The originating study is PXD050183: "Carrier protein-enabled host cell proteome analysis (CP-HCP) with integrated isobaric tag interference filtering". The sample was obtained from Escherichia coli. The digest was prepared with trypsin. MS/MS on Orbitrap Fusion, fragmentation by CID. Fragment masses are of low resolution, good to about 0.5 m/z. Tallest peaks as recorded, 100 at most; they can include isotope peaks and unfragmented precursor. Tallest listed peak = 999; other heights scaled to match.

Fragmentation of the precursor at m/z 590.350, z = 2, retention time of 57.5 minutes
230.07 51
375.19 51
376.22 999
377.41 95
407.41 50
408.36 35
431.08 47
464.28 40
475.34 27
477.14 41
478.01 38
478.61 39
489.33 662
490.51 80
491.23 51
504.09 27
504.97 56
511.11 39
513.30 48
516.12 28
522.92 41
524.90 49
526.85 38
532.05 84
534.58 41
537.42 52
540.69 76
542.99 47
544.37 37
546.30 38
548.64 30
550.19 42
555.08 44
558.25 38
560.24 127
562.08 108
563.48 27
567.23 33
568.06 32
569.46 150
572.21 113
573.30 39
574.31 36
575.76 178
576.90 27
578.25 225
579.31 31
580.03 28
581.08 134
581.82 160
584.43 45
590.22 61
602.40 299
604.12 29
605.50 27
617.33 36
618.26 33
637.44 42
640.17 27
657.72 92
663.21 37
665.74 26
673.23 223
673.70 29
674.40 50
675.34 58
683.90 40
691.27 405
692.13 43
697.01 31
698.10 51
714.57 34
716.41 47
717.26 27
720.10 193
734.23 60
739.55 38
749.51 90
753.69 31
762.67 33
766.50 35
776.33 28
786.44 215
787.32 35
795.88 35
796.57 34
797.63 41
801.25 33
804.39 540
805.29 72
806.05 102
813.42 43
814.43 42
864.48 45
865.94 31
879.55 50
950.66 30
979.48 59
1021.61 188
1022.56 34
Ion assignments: 376.22 y1 +K[+229.1629] | 489.33 y2 +I | 602.40 y3 +L | 749.51 y4 +F | 864.48 y5 +D | 979.48 y6 +D | 431.08 b4 | 578.25 b5 +F | 691.27 b6 +L | 804.39 b7 +I | 584.43 y3-H2O | 560.24 b5-H2O | 673.23 b6-H2O | 786.44 b7-H2O | 581.08 prec-H2O²⁺ | 377.41 y1 iso1 | 490.51 y2 iso1 | 579.31 b5 iso1 | 692.13 b6 iso1 | 787.32 b7-H2O iso1 | 805.29 b7 iso1
Peptide call: SLDDFLIK[+229.1629]
Estimated confidence: 99%
Runners-up: none in contention
Modifications: a TMT 6/10/11-plex tag on K8; Formula: C52[13C]4H91N10[15N]O16; Calculated monoisotopic mass: 1178.6750 Da; Share of listed intensity explained: 52%; Cleavages seen: 6 of 7; Protein: DNA-binding protein H-NS (hns, P0ACG0); Species: Escherichia coli; Neutral mass: 1178.685 Da; Residues whose order the peaks leave open: S1-L2